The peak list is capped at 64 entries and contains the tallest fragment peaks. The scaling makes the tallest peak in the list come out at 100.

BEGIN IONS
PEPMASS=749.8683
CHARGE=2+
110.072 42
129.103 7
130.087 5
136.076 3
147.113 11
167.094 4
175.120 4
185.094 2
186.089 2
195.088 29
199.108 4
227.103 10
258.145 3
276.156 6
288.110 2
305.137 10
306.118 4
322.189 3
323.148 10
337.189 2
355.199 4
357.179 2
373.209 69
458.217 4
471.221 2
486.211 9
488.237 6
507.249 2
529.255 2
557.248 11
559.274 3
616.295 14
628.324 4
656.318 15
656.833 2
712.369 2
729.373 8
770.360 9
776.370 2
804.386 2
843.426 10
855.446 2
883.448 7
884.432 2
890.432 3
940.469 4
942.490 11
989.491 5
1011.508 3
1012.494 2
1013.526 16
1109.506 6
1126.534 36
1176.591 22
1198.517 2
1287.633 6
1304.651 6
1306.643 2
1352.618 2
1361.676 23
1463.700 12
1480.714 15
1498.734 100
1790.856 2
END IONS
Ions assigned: 1498.734 -> prec, 373.209 -> y3, 110.072 -> immonium H, 1126.534 -> b11, 195.088 -> b2, 1361.676 -> y13, 1176.591 -> y11, 1013.526 -> y10, 656.318 -> b6, 616.295 -> y6, 557.248 -> b5, 942.490 -> y9, 147.113 -> y1, 843.426 -> y8, 323.148 -> b3, 227.103 -> internal-PE, 305.137 -> b3-H2O, 770.360 -> b7, 486.211 -> b4, 729.373 -> y7, 129.103 -> y1-H2O, 883.448 -> b8, 1287.633 -> y12-NH3, 1109.506 -> b11-NH3, 1304.651 -> y12, 488.237 -> y4, 276.156 -> y2, 130.087 -> y1-NH3, 458.217 -> a4, 306.118 -> b3-NH3, 167.094 -> a2, 628.324 -> a6, 940.469 -> b9, 199.108 -> internal-PE-CO, 355.199 -> y3-H2O, 258.145 -> y2-H2O, 1011.508 -> b10, 136.076 -> immonium Y, 559.274 -> y5, 186.089 -> internal-GQ, 529.255 -> a5, 1352.618 -> b13, 855.446 -> a8, 357.179 -> internal-LGAD
Leading candidate: HGQYAVNLGADPEK 0.99
Modified residues: none
Elemental formula: C65H99N19O22
Precursor error: +0.6 ppm
Explained intensity: 89%
Taxon: Enterobacter cloacae
Order not fixed by the main ion series: none

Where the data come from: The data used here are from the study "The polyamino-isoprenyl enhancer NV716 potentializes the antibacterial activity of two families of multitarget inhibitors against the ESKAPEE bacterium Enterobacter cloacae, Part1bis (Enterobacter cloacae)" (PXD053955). Organism of origin: Enterobacter cloacae. Sample details: strain: ATCC 23355; material: cell lysate; extract: streptavidin enrichment of click-labelled proteins. Proteolytic enzyme: trypsin. Data acquired on Q Exactive Plus. Fragments with a clear isotope pattern were recalculated as singly charged ions.